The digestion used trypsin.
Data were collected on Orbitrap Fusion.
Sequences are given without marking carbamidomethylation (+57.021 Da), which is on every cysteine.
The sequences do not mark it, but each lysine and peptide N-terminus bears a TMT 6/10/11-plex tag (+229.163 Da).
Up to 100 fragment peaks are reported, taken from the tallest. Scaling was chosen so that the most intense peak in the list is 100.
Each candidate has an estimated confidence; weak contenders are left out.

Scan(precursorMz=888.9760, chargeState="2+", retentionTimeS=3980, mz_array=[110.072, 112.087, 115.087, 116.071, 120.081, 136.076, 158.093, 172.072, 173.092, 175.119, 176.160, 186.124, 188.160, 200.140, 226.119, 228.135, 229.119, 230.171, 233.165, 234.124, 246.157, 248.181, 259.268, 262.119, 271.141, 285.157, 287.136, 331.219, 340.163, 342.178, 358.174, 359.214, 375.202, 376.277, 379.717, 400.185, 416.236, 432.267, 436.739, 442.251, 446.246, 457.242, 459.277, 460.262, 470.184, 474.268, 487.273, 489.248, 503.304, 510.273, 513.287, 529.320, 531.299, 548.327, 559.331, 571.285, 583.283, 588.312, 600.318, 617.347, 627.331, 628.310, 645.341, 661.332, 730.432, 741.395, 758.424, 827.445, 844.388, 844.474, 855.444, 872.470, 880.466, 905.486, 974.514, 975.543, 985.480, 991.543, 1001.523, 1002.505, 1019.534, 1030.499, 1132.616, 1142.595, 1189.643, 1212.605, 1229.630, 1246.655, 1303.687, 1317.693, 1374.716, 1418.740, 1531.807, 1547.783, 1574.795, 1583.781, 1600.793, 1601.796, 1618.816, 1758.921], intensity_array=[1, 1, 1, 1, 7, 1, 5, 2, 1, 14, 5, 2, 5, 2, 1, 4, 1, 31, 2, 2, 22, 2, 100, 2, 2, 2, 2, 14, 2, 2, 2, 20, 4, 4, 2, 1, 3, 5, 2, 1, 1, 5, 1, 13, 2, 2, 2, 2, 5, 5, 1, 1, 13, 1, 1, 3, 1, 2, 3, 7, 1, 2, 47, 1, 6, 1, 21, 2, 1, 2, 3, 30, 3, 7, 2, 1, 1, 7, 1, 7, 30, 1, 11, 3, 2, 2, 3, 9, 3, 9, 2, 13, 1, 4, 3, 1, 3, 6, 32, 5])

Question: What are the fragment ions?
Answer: y1 175.12, y2 246.16, y3 375.20, y4 474.27, y5 588.31, y8 905.49, y9++ 510.27, y11 1246.66, y12 1317.69, y13 1418.74, b1 359.21, b2 460.26, b3 531.30, b4 645.34, b5 758.42, b6 872.47, b7 1019.53, b8 1132.62, b9 1189.64, b10 1303.69, b12 1531.81, y1-NH3 158.09, y3-NH3 358.17, y4-NH3 457.24, y5-NH3 571.29, y11-NH3 1229.63, b2-H2O 442.25, b3-H2O 513.29, b4-H2O 627.33, b4-NH3 628.31, b5-NH3 741.40, b6-NH3 855.44, b7-H2O 1001.52, b7-NH3 1002.51, a1 331.22, a2 432.27, a3 503.30, a4 617.35, a5 730.43, a6 844.47, a7 991.54, parent-NH3++ 880.47, internal-GN 172.07, internal-TA 173.09, internal-NI-CO 200.14, internal-NI 228.14, internal-VE 229.12, internal-NF-CO 234.12, internal-NF 262.12, internal-GNV 271.14, internal-IGN 285.16, internal-TAN 287.14, internal-NIN 342.18, internal-GNVE 400.19, internal-NINF 489.25, Imm-R-NH3 112.09, Imm-F 120.08, whole tag 230.17

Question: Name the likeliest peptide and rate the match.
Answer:
1. ETANINFIGNVEAR, probability 0.99